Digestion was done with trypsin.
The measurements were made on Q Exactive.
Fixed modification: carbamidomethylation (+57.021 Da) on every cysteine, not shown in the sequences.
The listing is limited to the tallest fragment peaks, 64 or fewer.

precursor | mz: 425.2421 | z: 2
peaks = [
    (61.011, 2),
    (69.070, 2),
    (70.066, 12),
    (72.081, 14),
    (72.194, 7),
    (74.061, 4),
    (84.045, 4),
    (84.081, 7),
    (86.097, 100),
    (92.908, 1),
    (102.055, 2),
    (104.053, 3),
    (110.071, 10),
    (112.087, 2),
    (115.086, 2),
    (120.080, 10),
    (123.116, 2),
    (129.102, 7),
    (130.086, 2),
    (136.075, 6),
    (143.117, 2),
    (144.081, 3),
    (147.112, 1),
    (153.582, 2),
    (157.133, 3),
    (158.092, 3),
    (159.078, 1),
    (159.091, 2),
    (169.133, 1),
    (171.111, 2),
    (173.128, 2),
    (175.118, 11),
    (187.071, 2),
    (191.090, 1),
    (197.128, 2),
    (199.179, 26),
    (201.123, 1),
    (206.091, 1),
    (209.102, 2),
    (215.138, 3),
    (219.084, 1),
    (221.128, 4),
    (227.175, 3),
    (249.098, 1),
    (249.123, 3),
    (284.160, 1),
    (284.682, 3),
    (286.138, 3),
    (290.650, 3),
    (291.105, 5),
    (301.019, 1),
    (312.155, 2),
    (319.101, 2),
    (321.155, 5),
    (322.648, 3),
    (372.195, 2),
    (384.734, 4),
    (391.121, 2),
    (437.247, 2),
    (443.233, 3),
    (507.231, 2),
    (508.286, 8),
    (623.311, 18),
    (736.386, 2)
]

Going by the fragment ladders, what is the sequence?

The precursor is at m/z 425.2421, its charge is 2+, and its neutral mass is 848.470 Da.

Beginning at water plus a proton (19.018), read the y ions from the C-terminus:
y1 175.118: +156.100 = R
y3 437.247: +262.129 = a gap that may be V + Y (this step gives no order)
y4 508.286: +71.039 = A
y5 623.311: +115.025 = D
y6 736.386: +113.075 = L/I
Intact peptide (MH+) less the final y ion: 113.09 = L/I

Combined: LLDA<262.129>R. These steps give only the mass of each gap. Leu and Ile weigh the same, so both are written L.

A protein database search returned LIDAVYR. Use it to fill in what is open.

VY weighs 262.132, for the gap of 262.129.
The peptide's calculated mass is 848.476 Da.

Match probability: 0.99
Fragment annotation: 86.10 (Imm-L/I) | 199.18 (a2) | 623.31 (y5) | 72.08 (Imm-V) | 175.12 (y1) | 508.29 (y4) | 136.08 (Imm-Y) | 321.16 (y2-NH3) | 227.18 (b2) | 158.09 (y1-NH3) | 286.14 (int. DAV) | 112.09 (Imm-R-NH3) | 143.12 (int. AV-CO) | 736.39 (y6) | 437.25 (y3) | 187.07 (int. DA) | 171.11 (int. AV) | 312.16 (y5(2+))